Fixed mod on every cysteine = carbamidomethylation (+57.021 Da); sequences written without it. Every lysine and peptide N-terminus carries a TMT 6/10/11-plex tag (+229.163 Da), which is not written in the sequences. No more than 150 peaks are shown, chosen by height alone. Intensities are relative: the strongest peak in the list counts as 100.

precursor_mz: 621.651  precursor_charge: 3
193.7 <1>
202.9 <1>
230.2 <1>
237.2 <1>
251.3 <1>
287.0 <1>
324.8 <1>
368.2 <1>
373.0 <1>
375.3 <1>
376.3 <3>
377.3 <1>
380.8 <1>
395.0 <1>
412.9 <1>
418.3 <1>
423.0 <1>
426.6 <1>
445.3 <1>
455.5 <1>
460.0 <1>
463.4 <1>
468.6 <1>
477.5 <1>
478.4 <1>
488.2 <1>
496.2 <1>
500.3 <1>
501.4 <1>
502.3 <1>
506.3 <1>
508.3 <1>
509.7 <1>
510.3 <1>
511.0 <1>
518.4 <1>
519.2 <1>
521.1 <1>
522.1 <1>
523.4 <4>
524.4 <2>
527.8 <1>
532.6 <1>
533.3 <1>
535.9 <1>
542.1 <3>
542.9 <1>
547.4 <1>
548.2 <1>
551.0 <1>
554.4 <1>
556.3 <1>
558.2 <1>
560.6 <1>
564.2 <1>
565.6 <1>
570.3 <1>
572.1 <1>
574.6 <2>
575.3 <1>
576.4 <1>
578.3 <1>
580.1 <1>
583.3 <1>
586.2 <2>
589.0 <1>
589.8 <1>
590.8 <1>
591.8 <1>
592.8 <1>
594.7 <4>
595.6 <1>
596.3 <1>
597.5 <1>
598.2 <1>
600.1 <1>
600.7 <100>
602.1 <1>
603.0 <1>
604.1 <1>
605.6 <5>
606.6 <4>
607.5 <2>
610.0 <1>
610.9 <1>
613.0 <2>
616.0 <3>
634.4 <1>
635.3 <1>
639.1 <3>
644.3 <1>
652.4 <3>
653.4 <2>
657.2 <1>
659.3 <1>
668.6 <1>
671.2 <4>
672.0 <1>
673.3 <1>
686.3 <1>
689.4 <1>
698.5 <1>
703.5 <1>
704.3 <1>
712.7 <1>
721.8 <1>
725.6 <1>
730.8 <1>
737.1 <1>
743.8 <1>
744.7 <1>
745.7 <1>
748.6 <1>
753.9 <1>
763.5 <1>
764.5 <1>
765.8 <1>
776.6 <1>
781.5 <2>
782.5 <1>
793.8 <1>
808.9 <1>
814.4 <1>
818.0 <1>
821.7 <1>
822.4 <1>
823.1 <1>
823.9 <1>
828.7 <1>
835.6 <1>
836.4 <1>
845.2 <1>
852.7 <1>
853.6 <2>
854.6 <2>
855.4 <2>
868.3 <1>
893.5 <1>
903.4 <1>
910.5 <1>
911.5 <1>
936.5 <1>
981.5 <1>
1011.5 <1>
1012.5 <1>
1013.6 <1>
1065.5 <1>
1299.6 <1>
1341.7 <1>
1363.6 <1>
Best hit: RDM[+15.9949]GFTEEEFK, fairly high
Elemental formula: C76[13C]8H129N17[15N]2O26S | Calculated monoisotopic mass: 1861.9286 Da | Explained intensity: 11% | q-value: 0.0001 | Organism: Homo sapiens | Neutral mass: 1861.931 Da
Peak identities: 523.4 -> y2 | 671.2 -> b9^2 | 542.1 -> b7^2 | 616.0 -> precursor-H2O^3 | 652.4 -> y3 | 376.3 -> y1 | 781.5 -> y4 | 782.5 -> y4 13C | 377.3 -> y1 13C

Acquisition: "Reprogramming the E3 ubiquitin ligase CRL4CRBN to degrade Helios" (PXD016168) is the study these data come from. Source species: Homo sapiens. enzyme=trypsin. Measured on Orbitrap Fusion Lumos (CID). The fragment scans are low resolution (about ±0.5 m/z).